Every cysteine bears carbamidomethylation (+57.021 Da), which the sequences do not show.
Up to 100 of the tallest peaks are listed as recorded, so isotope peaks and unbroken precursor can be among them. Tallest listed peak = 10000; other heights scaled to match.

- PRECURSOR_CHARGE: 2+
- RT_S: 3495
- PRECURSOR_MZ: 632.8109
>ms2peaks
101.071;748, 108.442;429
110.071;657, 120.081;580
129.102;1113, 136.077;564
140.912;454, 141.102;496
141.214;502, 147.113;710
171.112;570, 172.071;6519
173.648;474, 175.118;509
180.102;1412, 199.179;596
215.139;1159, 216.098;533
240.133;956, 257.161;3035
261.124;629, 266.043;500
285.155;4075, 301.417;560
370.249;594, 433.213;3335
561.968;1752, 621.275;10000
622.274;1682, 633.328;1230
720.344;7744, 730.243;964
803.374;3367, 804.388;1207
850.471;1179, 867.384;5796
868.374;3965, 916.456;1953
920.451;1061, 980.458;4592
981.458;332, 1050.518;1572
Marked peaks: {"175.118": "y1", "433.213": "y5", "621.275": "y7", "720.344": "y8", "867.384": "y9", "980.458": "y10", "172.071": "b2", "285.155": "b3", "257.161": "a3", "261.124": "internal LM[Oxidation]", "622.274": "y7 isotope", "981.458": "y10 isotope"}
Peptide: GNILM[Oxidation]VGMGGSGR
Confidence in the match: 99%
Mods: oxidation on M5
Formula: C50H89N17O17S2
Theoretical neutral mass: 1263.6064 Da
Error: +0.7 ppm
Explained intensity: 60%
Backbone bonds with an ion: 7 of 12
From protein: Dynein, axonemal, heavy chain 3, isoform D (Dnah3, Q9VZ77)
Location: 2645-2657
Protein's organism: Drosophila melanogaster

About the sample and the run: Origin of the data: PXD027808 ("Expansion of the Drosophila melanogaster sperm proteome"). The sample under study is from Drosophila melanogaster. Recorded for this sample: strain: w1118; material: sperm from seminal vesicles; time: 7 days old; medium: cornmeal medium. The protease used was trypsin. Instrument used: Q Exactive.